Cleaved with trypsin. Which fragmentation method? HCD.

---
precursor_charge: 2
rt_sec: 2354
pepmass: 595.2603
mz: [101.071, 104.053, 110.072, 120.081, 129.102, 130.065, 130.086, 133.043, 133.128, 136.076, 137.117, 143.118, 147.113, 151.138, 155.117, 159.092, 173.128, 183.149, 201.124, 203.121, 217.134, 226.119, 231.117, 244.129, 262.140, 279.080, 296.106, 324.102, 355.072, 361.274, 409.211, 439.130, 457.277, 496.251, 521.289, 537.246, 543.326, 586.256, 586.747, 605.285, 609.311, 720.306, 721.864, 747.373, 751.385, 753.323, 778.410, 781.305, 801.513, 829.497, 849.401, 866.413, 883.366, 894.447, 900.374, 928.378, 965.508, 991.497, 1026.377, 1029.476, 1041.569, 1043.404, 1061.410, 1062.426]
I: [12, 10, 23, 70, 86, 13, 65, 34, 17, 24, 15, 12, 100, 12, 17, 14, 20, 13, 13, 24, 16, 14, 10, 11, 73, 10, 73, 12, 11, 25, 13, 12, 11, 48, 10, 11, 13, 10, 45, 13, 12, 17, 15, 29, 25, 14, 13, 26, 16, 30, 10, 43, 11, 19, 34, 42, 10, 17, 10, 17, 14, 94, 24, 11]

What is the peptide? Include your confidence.
* C(cam)YDRWFDK	confident, 99%

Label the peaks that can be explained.
147.11: y(1) | 262.14: y(2) | 409.21: y(3) | 751.39: y(5) | 866.41: y(6) | 1029.48: y(7) | 324.10: b(2) | 439.13: b(3) | 781.31: b(5) | 928.38: b(6) | 1043.40: b(7) | 129.10: y(1)-H2O | 130.09: y(1)-NH3 | 244.13: y(2)-H2O | 849.40: y(6)-NH3 | 1026.38: b(7)-NH3 | 133.04: a(1) | 296.11: a(2) | 586.26: p-H2O^2 | 586.75: p-NH3^2 | 605.29: int DRWF | 120.08: Imm-F | 136.08: Imm-Y | 159.09: Imm-W

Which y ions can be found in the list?
y1, y2, y3, y5, y6 and y7.